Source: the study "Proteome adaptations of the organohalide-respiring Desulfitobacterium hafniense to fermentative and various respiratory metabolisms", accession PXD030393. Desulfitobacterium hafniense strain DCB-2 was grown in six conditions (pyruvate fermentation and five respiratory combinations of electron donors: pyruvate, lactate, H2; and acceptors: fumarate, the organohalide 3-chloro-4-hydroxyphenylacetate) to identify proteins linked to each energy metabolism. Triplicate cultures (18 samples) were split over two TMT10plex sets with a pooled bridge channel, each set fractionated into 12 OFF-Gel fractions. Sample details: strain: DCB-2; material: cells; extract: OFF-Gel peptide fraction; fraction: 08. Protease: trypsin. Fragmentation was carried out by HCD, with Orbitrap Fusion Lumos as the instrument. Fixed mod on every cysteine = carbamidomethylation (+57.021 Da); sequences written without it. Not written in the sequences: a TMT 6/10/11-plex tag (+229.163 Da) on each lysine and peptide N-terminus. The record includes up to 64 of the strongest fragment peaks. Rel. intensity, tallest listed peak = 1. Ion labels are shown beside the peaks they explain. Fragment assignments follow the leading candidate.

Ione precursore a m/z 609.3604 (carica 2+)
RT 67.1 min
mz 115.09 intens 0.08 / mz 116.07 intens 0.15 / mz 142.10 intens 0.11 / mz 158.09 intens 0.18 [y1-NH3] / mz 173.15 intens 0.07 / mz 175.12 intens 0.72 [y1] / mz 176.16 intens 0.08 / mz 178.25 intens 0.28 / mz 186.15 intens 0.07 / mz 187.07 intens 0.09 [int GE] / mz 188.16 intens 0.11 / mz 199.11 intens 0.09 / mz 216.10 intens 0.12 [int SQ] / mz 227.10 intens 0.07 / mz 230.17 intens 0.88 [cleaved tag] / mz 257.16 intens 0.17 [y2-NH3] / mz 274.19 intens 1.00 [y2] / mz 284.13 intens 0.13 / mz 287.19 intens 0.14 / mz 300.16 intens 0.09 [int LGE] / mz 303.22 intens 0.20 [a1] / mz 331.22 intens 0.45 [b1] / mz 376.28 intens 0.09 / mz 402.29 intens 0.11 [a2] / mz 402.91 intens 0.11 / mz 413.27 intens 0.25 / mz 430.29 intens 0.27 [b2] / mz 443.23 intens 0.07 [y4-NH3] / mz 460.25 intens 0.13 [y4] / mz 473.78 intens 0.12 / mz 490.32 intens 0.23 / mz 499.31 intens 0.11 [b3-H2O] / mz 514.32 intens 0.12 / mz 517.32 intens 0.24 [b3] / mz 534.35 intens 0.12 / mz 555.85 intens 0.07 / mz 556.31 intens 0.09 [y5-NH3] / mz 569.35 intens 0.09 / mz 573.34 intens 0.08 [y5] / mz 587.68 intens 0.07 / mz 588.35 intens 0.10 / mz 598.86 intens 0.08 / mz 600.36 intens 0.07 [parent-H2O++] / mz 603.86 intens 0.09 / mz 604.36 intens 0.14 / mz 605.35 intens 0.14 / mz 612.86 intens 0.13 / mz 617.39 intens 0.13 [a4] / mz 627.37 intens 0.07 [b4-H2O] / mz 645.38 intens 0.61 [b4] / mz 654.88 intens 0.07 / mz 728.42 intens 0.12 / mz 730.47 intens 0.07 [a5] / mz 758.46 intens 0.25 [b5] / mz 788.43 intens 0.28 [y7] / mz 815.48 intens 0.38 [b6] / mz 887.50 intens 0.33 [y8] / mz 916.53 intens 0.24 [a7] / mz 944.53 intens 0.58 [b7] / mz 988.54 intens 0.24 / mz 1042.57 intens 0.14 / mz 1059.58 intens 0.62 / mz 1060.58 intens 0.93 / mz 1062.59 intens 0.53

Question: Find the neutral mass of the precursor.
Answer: In daltons, 1216.706, from (m/z − 1.00728) × 2.

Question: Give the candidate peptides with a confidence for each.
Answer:
1) TVSQLGEVR: 99%

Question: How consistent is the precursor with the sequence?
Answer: That is an error of +6.9 ppm, since the calculated m/z is 609.3562.